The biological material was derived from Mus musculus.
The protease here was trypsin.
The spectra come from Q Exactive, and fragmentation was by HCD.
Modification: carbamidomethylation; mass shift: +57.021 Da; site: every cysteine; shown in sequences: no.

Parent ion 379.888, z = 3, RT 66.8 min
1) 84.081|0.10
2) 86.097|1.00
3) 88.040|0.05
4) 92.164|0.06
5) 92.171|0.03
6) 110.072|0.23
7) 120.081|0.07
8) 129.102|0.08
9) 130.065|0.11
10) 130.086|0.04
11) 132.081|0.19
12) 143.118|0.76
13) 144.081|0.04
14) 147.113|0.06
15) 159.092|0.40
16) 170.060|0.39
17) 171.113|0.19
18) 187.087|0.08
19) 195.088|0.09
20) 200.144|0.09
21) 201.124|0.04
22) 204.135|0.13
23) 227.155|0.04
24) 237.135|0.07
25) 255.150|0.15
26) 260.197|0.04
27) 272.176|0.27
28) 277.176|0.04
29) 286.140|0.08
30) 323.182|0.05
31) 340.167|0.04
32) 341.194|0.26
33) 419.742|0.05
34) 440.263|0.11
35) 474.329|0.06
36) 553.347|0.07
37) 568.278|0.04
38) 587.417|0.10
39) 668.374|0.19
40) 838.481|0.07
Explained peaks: y1 (147.113), y2 (204.135), y3 (341.194), y4 (440.263), y5 (553.347), y5++ (277.176), y6 (668.374), y8 (838.481), y8++ (419.742), y1-H2O (129.102), y1-NH3 (130.086), y3-H2O (323.182), a2 (272.176), int IG-CO (143.118), int IG (171.113), int HG (195.088), int VH (237.135), int GLD (286.140), imm K-NH3 (84.081), imm L/I (86.097), imm D (88.040), imm H (110.072), imm W (159.092)
Suggested sequence: WIGLDLVHGK
Conf.: very high
Modifications: none; Matched intensity: 74%; Bond coverage: 7 of 9; From protein: T-complex protein 1 subunit alpha (Tcp1, P11983); Taxon: Mus musculus; Observed mass: 1136.642 Da